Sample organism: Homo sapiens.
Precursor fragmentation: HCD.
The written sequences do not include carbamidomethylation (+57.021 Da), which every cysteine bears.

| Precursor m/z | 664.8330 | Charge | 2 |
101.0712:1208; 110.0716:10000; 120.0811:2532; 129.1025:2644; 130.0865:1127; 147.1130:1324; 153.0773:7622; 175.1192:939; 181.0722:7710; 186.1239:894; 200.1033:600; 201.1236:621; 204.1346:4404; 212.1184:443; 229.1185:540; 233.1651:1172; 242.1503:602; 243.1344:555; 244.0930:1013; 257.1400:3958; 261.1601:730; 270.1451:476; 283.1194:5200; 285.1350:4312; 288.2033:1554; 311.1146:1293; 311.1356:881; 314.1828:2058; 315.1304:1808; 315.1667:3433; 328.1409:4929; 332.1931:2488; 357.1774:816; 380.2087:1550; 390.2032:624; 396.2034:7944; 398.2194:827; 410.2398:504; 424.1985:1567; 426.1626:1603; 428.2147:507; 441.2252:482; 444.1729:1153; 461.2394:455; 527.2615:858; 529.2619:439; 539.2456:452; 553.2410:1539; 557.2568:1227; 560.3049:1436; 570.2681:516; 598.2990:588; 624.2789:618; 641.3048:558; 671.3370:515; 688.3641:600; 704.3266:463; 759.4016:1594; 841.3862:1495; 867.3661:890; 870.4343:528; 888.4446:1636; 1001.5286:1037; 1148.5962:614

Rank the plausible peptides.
{"(carb)-HFIEAQDLQGK": 0.99}

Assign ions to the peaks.
ion	m/z
y1	147.1130
y2	204.1346
y3	332.1931
y5	560.3049
y6	688.3641
y7	759.4016
y8	888.4446
y9	1001.5286
y10	1148.5962
b1	181.0722
b2	328.1409
b3	441.2252
b4	570.2681
b5	641.3048
y1-H2O	129.1025
y1-NH3	130.0865
y2-H2O	186.1239
y3-H2O	314.1828
y3-NH3	315.1667
y6-NH3	671.3370
y8-H2O	870.4343
b7-NH3	867.3661
a1	153.0773
AQ internal	200.1033
DL-CO internal	201.1236
DL internal	229.1185
FI-CO internal	233.1651
LQ internal	242.1503
IE internal	243.1344
QD internal	244.0930
FI internal	261.1601
AQD internal	315.1304
QDL internal	357.1774
FIE internal	390.2032
AQDL internal	428.2147
EAQD internal	444.1729
FIEA internal	461.2394
immonium Q	101.0712
immonium H	110.0716
immonium F	120.0811

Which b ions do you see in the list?
b1, b2, b3, b4 and b5.

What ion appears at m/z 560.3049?
Peak m/z 560.3049 -> y5: the last 5 residues (DLQGK), charge 1+.

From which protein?
Extended synaptotagmin-2 (ESYT2, A0FGR8), residues 390 to 400.

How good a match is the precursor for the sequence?
The error is -0.5 ppm relative to the theoretical m/z of 664.8333.